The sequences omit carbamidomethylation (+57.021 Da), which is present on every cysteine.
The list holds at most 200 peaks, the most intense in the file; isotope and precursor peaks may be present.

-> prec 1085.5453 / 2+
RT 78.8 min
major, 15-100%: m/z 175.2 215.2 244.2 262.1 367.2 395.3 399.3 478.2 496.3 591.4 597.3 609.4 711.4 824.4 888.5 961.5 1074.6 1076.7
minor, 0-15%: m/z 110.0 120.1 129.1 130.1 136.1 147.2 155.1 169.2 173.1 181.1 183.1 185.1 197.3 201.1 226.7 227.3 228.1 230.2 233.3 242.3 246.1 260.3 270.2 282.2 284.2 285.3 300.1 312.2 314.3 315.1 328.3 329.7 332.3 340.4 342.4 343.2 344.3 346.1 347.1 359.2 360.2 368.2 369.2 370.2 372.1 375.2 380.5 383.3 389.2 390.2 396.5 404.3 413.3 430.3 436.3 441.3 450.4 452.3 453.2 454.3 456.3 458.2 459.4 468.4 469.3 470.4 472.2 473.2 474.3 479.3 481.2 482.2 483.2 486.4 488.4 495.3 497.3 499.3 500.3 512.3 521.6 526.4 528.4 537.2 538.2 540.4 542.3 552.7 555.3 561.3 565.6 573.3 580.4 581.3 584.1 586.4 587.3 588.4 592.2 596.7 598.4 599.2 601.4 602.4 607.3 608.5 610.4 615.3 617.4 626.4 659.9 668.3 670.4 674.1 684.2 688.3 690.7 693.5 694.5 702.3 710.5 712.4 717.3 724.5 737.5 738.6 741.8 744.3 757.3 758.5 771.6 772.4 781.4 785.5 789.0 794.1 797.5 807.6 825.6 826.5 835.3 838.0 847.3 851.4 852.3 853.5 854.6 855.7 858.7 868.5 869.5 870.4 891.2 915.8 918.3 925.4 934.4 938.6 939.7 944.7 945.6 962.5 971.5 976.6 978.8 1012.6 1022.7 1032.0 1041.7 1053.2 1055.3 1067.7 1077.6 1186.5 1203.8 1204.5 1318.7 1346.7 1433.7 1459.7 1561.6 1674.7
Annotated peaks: 175.2: y1 +R | 262.1: y2 +S | 399.3: y3 +H | 500.3: y4 +T | 597.3: y5 +P | 711.4: y6 +N | 824.4: y7 +I | 961.5: y8 +H | 1074.6: y9 +L | 602.4: y10^2+ +E | 1318.7: y11 +D | 659.9: y11^2+ | 1433.7: y12 +D | 1674.7: y14 +LQ | 888.5: y15^2+ +T | 282.2: b3 +[Gln->pyro-Glu]-QGL | 395.3: b4 +I | 496.3: b5 +T | 609.4: b6 +L | 737.5: b7 +Q | 1346.7: b12 | 1459.7: b13 +I | 244.2: y2-H2O | 478.2: b5-H2O | 591.4: b6-H2O | 835.3: b8-NH3 | 367.2: a4 | 468.4: a5 | 1076.7: p-H2O^2+ | 110.0: imm. H | 497.3: b5 13C | 592.2: b6-H2O 13C | 598.4: y5 13C | 610.4: b6 13C | 712.4: y6 13C | 825.6: y7 13C | 962.5: y8 13C
Assignment: [Gln->pyro-Glu]-QGLITLQDDELHINPTHSR (99%)
Modifications: cyclisation to pyroglutamate on the N-terminus
Molecular formula: C93H148N28O32
Theoretical neutral mass: 2169.0814 Da
Error: -2.5 ppm
Bond coverage: 16 of 18
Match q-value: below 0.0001
Neutral mass: 2169.076 Da
Order not fixed by the main ion series: Q1-L3

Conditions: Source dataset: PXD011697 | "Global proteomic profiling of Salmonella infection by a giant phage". Experimental condition: organism: Salmonella enterica serovar Typhimurium; material: cells; medium: M9CA medium with glucose. Enzymatic digestion was performed using trypsin. Acquisition instrument: Orbitrap Fusion Lumos. Fragment tolerance: 0.5 m/z.